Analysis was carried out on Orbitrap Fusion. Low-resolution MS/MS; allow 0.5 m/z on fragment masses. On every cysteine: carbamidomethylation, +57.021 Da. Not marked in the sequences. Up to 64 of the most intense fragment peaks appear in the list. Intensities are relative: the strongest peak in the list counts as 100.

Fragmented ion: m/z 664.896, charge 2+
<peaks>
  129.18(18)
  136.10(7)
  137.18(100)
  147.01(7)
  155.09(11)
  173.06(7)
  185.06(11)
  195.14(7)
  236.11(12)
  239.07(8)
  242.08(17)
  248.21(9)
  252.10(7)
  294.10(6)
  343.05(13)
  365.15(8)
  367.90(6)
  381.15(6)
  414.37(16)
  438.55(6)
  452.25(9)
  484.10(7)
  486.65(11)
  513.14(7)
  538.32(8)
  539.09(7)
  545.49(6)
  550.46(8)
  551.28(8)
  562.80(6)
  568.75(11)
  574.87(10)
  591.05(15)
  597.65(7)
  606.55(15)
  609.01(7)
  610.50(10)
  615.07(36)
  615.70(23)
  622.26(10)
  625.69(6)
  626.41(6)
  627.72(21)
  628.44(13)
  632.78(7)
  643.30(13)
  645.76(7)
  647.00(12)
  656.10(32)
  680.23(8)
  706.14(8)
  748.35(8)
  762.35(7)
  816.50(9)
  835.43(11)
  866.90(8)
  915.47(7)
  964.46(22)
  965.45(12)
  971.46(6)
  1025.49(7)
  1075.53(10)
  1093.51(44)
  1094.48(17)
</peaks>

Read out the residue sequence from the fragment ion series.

Taking the precursor at m/z 664.896 with its charge of 2+, we get a neutral mass of 1327.777 Da.

Reading the y ions from the C-terminus, with water plus a proton (19.018) as the start:
y(n) 155.09: +136.07 = an unassigned stretch
y(n) 242.08: +86.99 = S
y(n) 343.05: +100.97 = T
y(n) 414.37: +71.32 = A
y(n) 513.14: +98.77 = V
y(n) 626.41: +113.27 = L/I
y(n) 762.35: +135.94 = an unassigned stretch
y(n) 964.46: +202.11 = a gap that may be A + M, or D + S, or T + T (this step gives no order)
y(n) 1093.51: +129.05 = E
How far from the last y ion to MH+? 235.27 = an unassigned stretch

b series, N-terminal residue first, counted from a proton (1.007):
b(n) 236.11: +235.10 = an unassigned stretch
b(n) 365.15: +129.04 = E
b(n) 452.25: +87.10 = S
b(n) 816.50: +364.25 = an unassigned stretch
b(n) 915.47: +98.97 = V

From b 452.25, y 762.35 and the neutral mass: 115.19 = D

These singly charged ions give only part of the sequence: {235.10}ESD{135.94}LVATS{136.07}. L is written for L/I.

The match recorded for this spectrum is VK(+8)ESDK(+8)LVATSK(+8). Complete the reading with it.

The gap of 235.10 is VK(+8), calculated 235.178.
The gap of 135.94 is K(+8), calculated 136.109.
The gap of 136.07 is K(+8), calculated 136.109.
Total: 1327.777 Da calculated, 1327.777 Da from the precursor.

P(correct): 99%
Fragment annotation: 155.09 (y1), 242.08 (y2), 343.05 (y3), 414.37 (y4), 513.14 (y5), 626.41 (y6), 762.35 (y7), 964.46 (y9), 1093.51 (y10), 615.07 (y11++), 236.11 (b2), 365.15 (b3), 452.25 (b4), 816.50 (b7), 915.47 (b8), 137.18 (y1-H2O), 1075.53 (y10-H2O), 538.32 (y10-H2O++), 656.10 (p-H2O++), 965.45 (y9 isotope), 1094.48 (y10 isotope)